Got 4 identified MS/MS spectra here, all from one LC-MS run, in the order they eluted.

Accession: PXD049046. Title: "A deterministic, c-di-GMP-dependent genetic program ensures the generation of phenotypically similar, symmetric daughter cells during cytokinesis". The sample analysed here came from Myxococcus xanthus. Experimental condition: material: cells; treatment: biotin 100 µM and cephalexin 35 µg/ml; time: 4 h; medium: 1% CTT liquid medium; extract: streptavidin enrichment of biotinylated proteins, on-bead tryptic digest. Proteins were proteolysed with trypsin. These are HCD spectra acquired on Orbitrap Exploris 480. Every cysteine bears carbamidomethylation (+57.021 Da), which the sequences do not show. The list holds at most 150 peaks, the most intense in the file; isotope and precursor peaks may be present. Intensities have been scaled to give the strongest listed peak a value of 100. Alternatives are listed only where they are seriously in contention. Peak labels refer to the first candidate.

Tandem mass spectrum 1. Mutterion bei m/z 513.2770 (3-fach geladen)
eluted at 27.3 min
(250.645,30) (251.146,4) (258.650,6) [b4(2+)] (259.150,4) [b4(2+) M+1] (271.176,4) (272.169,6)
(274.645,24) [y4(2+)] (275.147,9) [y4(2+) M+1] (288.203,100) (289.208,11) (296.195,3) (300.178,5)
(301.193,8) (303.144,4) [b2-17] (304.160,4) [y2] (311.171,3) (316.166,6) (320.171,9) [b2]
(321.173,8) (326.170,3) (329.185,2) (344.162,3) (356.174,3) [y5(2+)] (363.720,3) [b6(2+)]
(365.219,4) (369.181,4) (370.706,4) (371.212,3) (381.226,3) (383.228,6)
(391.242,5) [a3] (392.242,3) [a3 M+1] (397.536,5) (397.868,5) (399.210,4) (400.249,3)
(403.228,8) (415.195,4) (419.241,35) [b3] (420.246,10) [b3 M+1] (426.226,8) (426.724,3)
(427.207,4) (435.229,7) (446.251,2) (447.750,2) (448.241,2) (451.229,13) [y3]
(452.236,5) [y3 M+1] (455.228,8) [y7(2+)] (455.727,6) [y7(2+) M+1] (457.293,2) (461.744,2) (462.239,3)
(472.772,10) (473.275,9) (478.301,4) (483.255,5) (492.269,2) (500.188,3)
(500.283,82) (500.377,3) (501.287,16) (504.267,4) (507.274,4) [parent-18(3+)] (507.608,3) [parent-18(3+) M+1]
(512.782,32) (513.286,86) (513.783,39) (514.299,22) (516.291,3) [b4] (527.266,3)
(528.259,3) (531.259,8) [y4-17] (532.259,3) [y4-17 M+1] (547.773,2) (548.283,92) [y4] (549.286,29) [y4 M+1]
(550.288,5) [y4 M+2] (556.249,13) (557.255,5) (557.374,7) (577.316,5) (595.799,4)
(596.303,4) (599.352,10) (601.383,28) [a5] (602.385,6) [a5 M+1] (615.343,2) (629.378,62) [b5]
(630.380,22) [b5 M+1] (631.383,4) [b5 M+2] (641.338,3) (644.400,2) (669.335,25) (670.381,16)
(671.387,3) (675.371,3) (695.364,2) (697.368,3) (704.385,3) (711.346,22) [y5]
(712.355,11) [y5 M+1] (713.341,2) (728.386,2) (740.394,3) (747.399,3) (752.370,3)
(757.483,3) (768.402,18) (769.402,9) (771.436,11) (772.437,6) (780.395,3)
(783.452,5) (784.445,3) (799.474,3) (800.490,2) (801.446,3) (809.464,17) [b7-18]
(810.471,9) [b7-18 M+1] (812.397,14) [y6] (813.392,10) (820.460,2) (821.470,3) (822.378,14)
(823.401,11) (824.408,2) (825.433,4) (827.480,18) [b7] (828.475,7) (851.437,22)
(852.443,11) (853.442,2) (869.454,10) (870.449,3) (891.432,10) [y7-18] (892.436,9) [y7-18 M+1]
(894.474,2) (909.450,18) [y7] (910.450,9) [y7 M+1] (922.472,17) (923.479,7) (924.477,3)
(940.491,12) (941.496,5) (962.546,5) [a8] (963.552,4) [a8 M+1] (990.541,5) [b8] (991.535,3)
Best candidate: YRVPLPTYPFER
P(correct): 99%
Precursor mass error: +0.2 ppm
Intensity explained: 37%
Order not shown by the fragments: Y1-R2, E11-R12

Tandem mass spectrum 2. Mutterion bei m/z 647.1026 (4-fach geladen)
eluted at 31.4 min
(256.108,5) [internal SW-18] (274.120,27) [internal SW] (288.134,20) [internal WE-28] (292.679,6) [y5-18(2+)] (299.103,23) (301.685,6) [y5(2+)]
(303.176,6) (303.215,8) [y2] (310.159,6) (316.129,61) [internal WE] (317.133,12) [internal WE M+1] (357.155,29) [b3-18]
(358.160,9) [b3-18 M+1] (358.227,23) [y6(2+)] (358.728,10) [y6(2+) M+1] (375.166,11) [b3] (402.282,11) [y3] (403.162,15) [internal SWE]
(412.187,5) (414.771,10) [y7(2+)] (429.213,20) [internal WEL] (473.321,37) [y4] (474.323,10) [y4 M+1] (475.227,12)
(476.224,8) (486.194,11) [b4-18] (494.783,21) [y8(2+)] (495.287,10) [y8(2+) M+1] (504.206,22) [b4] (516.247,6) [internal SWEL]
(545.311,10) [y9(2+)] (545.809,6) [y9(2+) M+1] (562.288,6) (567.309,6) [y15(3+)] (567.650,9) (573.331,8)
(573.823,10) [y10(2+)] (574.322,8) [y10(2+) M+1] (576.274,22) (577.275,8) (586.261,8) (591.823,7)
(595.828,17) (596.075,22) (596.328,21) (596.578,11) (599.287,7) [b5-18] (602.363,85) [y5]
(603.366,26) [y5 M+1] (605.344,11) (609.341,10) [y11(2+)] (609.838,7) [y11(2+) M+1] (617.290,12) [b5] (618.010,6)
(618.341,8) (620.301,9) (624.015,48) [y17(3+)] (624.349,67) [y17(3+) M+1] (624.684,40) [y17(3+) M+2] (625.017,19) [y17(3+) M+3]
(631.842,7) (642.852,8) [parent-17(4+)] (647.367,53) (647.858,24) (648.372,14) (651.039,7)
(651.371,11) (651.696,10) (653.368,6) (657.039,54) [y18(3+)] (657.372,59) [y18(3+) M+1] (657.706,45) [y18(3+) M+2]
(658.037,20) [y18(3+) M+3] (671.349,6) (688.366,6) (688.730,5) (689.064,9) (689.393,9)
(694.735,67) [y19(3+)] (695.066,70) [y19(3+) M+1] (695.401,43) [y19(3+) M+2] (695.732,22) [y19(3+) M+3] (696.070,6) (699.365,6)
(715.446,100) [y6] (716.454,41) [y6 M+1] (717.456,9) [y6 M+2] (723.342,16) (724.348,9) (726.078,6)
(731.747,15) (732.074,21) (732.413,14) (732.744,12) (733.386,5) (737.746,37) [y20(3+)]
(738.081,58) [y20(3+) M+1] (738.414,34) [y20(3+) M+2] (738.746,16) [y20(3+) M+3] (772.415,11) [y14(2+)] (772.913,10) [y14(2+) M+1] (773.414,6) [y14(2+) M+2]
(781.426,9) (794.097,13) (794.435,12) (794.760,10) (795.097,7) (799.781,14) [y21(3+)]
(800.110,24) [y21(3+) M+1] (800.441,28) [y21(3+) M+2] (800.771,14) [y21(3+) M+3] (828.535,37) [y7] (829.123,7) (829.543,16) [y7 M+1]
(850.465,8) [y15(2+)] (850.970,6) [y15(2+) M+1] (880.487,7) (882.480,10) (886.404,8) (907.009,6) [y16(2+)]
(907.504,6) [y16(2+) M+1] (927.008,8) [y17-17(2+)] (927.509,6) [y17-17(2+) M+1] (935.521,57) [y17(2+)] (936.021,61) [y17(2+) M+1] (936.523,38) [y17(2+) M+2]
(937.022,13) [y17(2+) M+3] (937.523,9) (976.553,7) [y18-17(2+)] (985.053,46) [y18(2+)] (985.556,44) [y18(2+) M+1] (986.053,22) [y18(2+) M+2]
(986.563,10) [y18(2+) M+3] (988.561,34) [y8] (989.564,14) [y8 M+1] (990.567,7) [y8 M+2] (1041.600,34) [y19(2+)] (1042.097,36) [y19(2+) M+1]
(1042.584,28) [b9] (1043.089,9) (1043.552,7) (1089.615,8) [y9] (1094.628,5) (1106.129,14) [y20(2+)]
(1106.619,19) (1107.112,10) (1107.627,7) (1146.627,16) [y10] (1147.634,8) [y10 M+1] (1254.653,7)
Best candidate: TSWELVGIRPTQAGTCIIEAVKR
P(correct): 99%
Precursor mass error: +0.7 ppm
Intensity explained: 76%
Order not shown by the fragments: T1-S2, P10-Q12, K22-R23
Probable co-eluting peptide: TYFNELPGMYFTGDGAR (3+), giving 303.18: y3; 412.19: b3; 475.23: y5; 576.27: y6; 723.34: y7; 886.40: y8

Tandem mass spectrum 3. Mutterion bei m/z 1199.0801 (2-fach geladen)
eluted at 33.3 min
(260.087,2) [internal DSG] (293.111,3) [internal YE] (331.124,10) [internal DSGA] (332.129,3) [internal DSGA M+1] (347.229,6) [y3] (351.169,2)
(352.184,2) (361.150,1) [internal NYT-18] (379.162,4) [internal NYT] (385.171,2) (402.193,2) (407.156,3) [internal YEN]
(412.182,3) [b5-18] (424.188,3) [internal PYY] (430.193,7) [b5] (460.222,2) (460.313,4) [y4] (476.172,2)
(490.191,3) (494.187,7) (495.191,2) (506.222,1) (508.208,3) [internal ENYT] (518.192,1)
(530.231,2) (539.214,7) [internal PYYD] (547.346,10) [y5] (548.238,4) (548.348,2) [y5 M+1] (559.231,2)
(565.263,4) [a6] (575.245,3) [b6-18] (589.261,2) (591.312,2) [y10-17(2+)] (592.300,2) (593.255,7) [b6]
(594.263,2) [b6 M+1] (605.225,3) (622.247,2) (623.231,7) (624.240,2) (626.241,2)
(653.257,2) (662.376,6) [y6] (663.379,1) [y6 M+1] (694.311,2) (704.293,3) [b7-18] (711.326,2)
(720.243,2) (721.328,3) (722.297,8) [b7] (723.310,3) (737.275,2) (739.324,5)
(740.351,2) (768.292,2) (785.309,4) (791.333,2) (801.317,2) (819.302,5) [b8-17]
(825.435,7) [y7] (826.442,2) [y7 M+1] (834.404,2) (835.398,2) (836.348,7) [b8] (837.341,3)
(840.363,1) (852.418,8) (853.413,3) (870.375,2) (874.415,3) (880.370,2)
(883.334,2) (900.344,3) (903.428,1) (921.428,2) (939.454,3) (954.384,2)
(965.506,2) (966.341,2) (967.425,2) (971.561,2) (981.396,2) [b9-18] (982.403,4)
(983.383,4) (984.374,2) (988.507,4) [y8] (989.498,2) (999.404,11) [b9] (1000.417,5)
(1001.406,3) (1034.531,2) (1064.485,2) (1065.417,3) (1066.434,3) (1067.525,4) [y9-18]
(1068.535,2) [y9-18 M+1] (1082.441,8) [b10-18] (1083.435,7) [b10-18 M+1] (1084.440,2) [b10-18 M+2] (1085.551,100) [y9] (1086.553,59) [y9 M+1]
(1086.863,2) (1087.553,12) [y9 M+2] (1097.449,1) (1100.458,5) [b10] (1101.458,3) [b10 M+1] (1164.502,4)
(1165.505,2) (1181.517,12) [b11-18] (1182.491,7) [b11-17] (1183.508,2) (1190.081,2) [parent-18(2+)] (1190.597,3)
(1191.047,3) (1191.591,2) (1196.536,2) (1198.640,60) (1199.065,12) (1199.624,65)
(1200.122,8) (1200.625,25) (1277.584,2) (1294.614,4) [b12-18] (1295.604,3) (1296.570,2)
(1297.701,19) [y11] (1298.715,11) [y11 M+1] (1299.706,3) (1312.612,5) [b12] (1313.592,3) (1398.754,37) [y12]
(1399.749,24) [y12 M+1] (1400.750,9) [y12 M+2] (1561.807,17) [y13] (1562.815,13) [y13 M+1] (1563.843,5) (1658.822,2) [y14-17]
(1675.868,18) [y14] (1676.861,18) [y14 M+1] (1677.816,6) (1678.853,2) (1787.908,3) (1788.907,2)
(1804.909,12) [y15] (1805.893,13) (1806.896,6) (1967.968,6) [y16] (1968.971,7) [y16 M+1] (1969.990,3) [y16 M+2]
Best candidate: VDSGAYENYTVLPYYDSLLSK
P(correct): 99%
Precursor mass error: +1.4 ppm
Intensity explained: 59%
Order not shown by the fragments: V1-A5, V11-L12, L19-K21

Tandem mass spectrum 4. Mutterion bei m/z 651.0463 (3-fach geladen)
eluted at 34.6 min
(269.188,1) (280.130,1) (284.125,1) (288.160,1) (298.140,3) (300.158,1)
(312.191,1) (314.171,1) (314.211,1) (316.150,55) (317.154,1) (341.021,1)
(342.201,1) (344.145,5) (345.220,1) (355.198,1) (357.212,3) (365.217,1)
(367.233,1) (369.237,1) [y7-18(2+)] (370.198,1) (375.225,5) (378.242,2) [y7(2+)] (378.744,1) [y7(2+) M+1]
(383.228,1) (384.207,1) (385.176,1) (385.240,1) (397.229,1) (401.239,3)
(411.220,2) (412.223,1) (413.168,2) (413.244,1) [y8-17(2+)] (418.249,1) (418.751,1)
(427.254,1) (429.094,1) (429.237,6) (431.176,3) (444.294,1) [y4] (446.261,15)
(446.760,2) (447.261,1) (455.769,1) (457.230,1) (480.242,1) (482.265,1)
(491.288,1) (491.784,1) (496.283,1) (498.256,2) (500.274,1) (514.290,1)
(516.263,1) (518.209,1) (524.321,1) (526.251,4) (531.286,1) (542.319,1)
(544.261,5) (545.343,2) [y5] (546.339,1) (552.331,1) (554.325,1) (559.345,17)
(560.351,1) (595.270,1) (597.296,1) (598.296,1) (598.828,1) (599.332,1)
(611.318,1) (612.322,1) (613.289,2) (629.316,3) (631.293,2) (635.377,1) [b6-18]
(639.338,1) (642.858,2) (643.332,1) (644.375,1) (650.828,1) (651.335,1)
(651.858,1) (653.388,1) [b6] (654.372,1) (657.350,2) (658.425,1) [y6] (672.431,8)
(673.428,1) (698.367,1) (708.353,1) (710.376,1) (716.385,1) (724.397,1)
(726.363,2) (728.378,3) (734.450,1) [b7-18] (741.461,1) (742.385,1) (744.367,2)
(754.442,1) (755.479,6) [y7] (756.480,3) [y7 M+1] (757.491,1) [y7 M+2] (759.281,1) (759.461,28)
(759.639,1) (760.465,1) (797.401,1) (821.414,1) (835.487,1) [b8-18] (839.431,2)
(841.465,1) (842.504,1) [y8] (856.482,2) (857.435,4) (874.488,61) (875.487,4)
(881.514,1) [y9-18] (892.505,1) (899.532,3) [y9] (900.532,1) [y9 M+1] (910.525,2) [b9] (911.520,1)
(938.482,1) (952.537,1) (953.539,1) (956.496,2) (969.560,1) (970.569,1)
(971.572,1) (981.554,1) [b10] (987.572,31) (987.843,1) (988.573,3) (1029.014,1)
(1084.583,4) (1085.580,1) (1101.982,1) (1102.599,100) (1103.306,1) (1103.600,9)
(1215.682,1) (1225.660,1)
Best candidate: VPLELTVTGAAGSPLTVLGR
P(correct): 90%
Precursor mass error: +1.1 ppm
Intensity explained: 6%
Protein: U32 family peptidase (HNV28_26695, A0A7Y4IMK9)
Location: 456-475
Taxon: Myxococcus xanthus
Order not shown by the fragments: V1-T6, V7-G9, V17-R20
Probable co-eluting peptide: SLDLDSIIAEVK (2+), giving 316.15: b3; 375.23: y3; 429.24: b4; 446.26: y4; 544.26: b5; 559.35: y5; 631.29: b6; 672.43: y6; 759.46: y7; 874.49: y8; 987.57: y9; 1102.60: y10; 1215.68: y11